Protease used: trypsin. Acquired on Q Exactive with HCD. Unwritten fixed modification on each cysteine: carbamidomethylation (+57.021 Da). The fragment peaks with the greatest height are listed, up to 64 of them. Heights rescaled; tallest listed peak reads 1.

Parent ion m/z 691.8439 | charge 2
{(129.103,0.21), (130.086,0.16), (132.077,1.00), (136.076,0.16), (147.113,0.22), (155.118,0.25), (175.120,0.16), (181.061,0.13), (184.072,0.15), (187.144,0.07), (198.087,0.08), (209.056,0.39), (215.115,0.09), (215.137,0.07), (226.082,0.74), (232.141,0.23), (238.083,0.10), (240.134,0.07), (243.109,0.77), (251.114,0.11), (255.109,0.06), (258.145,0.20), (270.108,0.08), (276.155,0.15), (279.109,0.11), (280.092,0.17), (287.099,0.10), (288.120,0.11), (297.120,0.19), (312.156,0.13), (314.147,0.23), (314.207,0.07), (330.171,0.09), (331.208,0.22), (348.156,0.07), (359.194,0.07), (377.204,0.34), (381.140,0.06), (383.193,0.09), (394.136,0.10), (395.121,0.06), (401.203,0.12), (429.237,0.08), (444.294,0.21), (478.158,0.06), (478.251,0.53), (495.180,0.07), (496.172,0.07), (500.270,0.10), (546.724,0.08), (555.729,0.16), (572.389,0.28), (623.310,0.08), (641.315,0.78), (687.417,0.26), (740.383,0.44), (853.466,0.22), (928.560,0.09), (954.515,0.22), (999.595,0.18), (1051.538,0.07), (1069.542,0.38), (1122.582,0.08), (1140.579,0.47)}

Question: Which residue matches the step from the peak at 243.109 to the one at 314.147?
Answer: The distance between the peaks is 71.038, which fits the residue mass of alanine (A), 71.037.

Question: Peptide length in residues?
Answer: A total of 12 residues.

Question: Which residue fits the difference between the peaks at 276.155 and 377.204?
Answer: Difference 101.049, in line with threonine (T) (residue mass 101.048).

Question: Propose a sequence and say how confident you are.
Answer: NQADTLVYTTEK
Conf.: 99%

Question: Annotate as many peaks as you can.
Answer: 147.113 [y1], 276.155 [y2], 377.204 [y3], 478.251 [y4], 641.315 [y5], 740.383 [y6], 853.466 [y7], 954.515 [y8], 1069.542 [y9], 1140.579 [y10], 243.109 [b2], 314.147 [b3], 129.103 [y1-H2O], 130.086 [y1-NH3], 258.145 [y2-H2O], 359.194 [y3-H2O], 623.310 [y5-H2O], 1051.538 [y9-H2O], 226.082 [b2-NH3], 297.120 [b3-NH3], 215.115 [a2], 270.108 [int. ADT-H2O], 288.120 [int. ADT], 314.207 [int. TLV], 401.203 [int. ADTL], 429.237 [int. DTLV], 136.076 [imm(Y)]

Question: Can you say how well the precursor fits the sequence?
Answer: Error +0.5 ppm vs. calculated m/z 691.8435.

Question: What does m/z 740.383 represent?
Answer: For m/z 740.383, the assignment is y6: the last 6 residues (VYTTEK), charge 1+.

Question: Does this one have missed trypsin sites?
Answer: Missed sites: 0.

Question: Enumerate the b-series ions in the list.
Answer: b2 and b3.